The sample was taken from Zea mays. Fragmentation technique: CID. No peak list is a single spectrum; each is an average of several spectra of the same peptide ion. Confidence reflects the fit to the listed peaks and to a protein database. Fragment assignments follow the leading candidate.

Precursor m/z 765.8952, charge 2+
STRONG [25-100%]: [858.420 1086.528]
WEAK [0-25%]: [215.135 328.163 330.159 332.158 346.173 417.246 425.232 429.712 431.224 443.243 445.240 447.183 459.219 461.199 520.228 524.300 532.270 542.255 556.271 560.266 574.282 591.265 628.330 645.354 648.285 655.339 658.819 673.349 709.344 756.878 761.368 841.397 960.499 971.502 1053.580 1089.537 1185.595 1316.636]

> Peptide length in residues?
14 residues.

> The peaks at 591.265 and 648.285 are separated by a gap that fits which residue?
The gap is 57.020, which matches glycine (G), residue mass 57.021.

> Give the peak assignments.
858.420 -> y8; 1086.528 -> y10; 560.266 -> b5; 971.502 -> y9; 673.349 -> b6; 648.285 -> y6; 328.163 -> b3-H2O; 1185.595 -> y11; 542.255 -> b5-H2O; 761.368 -> y7; 445.240 -> b4; 655.339 -> b6-H2O; 447.183 -> int(TMVD); 645.354 -> a6; 1316.636 -> y12; 346.173 -> b3; 658.819 -> y12++; 520.228 -> y4; 417.246 -> a4; 459.219 -> int(MVDL); 591.265 -> y5; 532.270 -> a5; 756.878 -> prec-H2O++; 332.158 -> int(TMV); 709.344 -> y13++; 429.712 -> y8++; 841.397 -> y8-NH3; 425.232 -> int(VDLP); 215.135 -> b2

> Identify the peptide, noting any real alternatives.
ITMVDLPLGATEDR
Assignment confidence: 99%

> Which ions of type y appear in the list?
y4, y5, y6, y7, y8, y9, y10, y11, y12 and y13.